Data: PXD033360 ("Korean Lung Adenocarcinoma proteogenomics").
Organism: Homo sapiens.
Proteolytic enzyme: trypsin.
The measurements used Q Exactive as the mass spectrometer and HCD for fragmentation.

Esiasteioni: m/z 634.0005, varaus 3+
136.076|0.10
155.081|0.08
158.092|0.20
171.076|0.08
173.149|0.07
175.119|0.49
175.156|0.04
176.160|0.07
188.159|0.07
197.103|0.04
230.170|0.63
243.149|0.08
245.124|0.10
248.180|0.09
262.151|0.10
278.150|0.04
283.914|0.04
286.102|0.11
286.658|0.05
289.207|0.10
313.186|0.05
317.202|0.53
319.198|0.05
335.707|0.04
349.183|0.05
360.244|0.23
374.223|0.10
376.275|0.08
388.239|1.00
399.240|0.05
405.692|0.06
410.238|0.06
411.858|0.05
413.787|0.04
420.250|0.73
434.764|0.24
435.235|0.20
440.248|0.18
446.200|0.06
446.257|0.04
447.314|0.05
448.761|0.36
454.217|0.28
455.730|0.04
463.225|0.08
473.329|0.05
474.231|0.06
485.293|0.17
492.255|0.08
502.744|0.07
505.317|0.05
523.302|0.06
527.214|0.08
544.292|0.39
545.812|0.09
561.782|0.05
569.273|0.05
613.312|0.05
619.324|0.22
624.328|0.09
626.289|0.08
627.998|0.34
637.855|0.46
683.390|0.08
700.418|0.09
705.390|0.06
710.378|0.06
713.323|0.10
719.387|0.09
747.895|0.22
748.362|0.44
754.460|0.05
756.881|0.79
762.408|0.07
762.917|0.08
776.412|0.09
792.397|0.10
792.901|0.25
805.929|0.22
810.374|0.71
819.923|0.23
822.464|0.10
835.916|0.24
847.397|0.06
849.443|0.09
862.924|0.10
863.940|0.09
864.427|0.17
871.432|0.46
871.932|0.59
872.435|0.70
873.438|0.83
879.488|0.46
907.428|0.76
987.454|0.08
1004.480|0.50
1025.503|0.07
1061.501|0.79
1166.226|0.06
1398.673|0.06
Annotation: y1+ +R = 175.119 | y2+ +S = 262.151 | y3+ +S = 349.183 | y5+ +GG = 463.225 | y6+ +Y = 626.289 | y7+ +S = 713.323 | y8+ +P = 810.374 | y8++ = 405.692 | y9+ +P = 907.428 | y9++ = 454.217 | y10+ +P = 1004.480 | y10++ = 502.744 | y11+ +G = 1061.501 | y15++ = 756.881 | y16++ +A = 792.397 | b1+ +(+229.16)-S = 317.202 | b2+ +A = 388.239 | b3+ +P = 485.293 | b5+ +PT = 683.390 | b6++ +R = 420.250 | b7++ +G = 448.761 | b9++ +PP = 545.812 | b11++ +PS = 637.855 | b12++ +Y = 719.387 | b13++ +G = 747.895 | b14++ +G = 776.412 | b15++ +S = 819.923 | y1-NH3+ = 158.092 | y2-NH3+ = 245.124 | y5-NH3+ = 446.200 | y10-NH3+ = 987.454 | y14-NH3+ = 1398.673 | y15-NH3++ = 748.362 | b6-NH3+ = 822.464 | b7-NH3+ = 879.488 | b7-NH3++ = 440.248 | b12-H2O++ = 710.378 | a1+ = 289.207 | a2+ = 360.244 | prec-H2O+++ = 627.998 | int. GP = 155.081 | imm Y = 136.076 | cleaved tag = 230.170
Assignment: (+229.16)-SAPPTRGPPPSYGGSSR
Confidence in the match: 99%
Other candidates: n/a
Elemental formula: C79[13C]4H131N24[15N]O26; Source protein: RNA-binding motif protein, X chromosome (RBMX, P38159); Protein's organism: Homo sapiens